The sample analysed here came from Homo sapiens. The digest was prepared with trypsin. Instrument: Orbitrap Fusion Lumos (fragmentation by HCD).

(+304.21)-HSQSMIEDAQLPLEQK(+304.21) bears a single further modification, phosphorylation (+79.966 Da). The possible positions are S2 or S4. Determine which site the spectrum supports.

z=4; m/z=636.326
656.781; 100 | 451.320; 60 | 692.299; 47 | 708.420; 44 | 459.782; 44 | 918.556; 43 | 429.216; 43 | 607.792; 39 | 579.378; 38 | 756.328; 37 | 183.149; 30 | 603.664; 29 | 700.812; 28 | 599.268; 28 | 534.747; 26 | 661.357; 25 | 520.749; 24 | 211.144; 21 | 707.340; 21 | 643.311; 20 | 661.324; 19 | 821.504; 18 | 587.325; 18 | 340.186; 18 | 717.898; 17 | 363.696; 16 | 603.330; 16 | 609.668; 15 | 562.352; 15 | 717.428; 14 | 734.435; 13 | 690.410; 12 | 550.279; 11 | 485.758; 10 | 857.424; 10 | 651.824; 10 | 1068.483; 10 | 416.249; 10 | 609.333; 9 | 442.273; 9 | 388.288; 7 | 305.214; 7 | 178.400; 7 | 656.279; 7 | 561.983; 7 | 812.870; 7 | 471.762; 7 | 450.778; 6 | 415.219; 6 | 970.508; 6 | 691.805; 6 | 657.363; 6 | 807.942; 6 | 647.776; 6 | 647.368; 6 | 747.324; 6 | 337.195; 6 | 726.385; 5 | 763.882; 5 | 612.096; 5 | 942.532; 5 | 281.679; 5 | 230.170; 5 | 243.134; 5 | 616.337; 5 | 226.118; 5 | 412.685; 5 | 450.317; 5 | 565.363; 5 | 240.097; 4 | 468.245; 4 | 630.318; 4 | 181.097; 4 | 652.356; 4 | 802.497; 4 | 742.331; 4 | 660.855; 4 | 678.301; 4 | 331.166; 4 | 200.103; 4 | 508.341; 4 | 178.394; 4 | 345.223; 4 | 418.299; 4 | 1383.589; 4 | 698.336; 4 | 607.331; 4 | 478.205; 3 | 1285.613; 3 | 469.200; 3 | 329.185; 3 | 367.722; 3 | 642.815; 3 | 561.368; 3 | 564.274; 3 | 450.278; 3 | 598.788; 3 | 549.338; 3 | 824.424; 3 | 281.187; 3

Looking at b3^2+ at 329.185 and b3 at 657.363, the match is with S4, not with S2. The site is S4: (+304.21)-HSQS(+79.97)MIEDAQLPLEQK(+304.21).

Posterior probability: 98%
Ion assignments:
451.320 → y1
579.378 → y2
708.420 → y3
821.504 → y4
918.556 → y5
459.782 → y5^2+
442.273 → b1
657.363 → b3
329.185 → b3^2+
412.685 → b4^2+
478.205 → b5^2+
1068.483 → b6
534.747 → b6^2+
599.268 → b7^2+
656.781 → b8^2+
1383.589 → b9
692.299 → b9^2+
756.328 → b10^2+
812.870 → b11^2+
561.368 → y2-H2O
562.352 → y2-NH3
281.679 → y2-NH3^2+
690.410 → y3-H2O
450.778 → y5-H2O^2+
726.385 → b4-H3PO4
363.696 → b4-H3PO4^2+
857.424 → b5-H3PO4
429.216 → b5-H3PO4^2+
469.200 → b5-H2O^2+
970.508 → b6-H3PO4
485.758 → b6-H3PO4^2+
550.279 → b7-H3PO4^2+
607.792 → b8-H3PO4^2+
647.776 → b8-H2O^2+
1285.613 → b9-H3PO4
643.311 → b9-H3PO4^2+
707.340 → b10-H3PO4^2+
747.324 → b10-H2O^2+
763.882 → b11-H3PO4^2+
183.149 → LP-CO internal
200.103 → AQ internal
211.144 → LP internal
243.134 → IE internal
340.186 → PLE internal
468.245 → PLEQ internal
305.214 → tag ion